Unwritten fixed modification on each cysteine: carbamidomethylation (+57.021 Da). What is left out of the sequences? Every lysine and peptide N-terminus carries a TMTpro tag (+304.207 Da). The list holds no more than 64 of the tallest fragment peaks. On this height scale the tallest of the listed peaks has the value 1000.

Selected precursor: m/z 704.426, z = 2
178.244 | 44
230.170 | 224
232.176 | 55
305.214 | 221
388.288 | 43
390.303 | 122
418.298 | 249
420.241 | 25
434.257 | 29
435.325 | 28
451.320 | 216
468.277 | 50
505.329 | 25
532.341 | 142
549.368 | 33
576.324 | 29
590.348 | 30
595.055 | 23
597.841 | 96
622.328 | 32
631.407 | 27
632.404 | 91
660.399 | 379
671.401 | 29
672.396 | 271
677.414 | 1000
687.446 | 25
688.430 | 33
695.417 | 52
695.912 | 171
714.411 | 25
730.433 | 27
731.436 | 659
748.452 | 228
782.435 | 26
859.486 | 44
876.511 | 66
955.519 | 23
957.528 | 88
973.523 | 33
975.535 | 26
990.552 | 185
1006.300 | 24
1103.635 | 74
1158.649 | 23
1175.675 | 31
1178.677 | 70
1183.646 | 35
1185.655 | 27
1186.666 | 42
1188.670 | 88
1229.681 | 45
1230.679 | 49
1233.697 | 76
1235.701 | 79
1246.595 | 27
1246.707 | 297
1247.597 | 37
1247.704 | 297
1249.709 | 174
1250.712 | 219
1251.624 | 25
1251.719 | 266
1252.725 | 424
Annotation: 451.320: y1+ +K, 677.414: y3+ +PE, 748.452: y4+ +A, 876.511: y5+ +Q, 990.552: y6+ +N, 418.298: b1+ +L, 532.341: b2+ +N, 660.399: b3+ +Q, 731.436: b4+ +A, 957.528: b6+ +PE, 859.486: y5-NH3+, 973.523: y6-NH3+, 714.411: b4-NH3+, 390.303: a1+, 632.404: a3+, 695.417: parent-H2O++, 695.912: parent-NH3++, 305.214: cleaved tag
Ranked matches:
1. LNQAPEK: 0.99
Modified residues: only the fixed ones; Calculated mass: 1406.8379 Da; Intensity explained: 52%; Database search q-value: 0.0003; From protein: Myotubularin-related protein 13 (SBF2, Q86WG5); Position in protein: 1653-1659; Measured neutral mass: 1406.837 Da; Stretches of unproven order: P5-E6

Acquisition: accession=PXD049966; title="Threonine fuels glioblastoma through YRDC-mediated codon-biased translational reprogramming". Organism(s): Homo sapiens. The sample: strain: GSC456; material: glioblastoma stem cells; health: glioblastoma; fraction: 04. Protease for the digest: trypsin. Fragmentation by HCD; spectra measured on Orbitrap Fusion Lumos.